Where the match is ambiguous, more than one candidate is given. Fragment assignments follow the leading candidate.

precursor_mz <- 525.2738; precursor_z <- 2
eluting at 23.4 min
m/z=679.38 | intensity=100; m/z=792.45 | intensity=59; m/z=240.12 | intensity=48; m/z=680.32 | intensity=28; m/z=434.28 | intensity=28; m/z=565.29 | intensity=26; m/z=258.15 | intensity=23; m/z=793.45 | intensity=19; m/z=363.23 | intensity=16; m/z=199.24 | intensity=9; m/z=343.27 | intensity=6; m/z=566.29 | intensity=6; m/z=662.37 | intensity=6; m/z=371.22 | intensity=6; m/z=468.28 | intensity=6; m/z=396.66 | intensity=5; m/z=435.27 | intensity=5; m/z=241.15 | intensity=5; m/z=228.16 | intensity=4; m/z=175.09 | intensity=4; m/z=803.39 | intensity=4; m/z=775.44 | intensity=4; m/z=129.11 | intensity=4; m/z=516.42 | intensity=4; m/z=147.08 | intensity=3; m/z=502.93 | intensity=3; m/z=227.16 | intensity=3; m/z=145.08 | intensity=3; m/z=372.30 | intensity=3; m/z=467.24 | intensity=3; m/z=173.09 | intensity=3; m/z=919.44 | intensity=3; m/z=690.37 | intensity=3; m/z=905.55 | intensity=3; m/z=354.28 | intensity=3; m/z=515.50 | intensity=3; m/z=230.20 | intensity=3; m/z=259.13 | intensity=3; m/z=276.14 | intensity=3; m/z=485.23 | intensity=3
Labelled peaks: 175.09 y1; 276.14 y2; 363.23 y3; 434.28 y4; 565.29 y5; 679.38 y6; 792.45 y7; 905.55 y8; 145.08 b2; 258.15 b3; 371.22 b4; 485.23 b5; 662.37 y6-NH3; 775.44 y7-NH3; 240.12 b3-H2O; 467.24 b5-H2O; 468.28 b5-NH3; 230.20 a3; 343.27 a4; 516.42 parent-H2O++; 435.27 y4 M+1; 566.29 y5 M+1; 680.32 y6 M+1; 793.45 y7 M+1
Best match: GSIINMASTR
ID confidence: secure, 99%
Elemental formula: C42H76N14O15S
Calculated mass: 1048.5335 Da
Intensity explained: 87%
Bond coverage: 8 of 9
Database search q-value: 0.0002

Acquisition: The sample: organism: Ruminiclostridium cellulolyticum + Desulfovibrio vulgaris + Methanospirillum hungatei + Methanosaeta concilii; strain: H10 + Hildenborough + JF-1 + GP6; material: cells (quad-culture cell pellet); medium: modified VM medium with 10 g/L cellulose. Digestion: trypsin. Instrument and fragmentation method: LTQ Orbitrap Elite, HCD. Expect fragment mass errors of up to 0.5 m/z.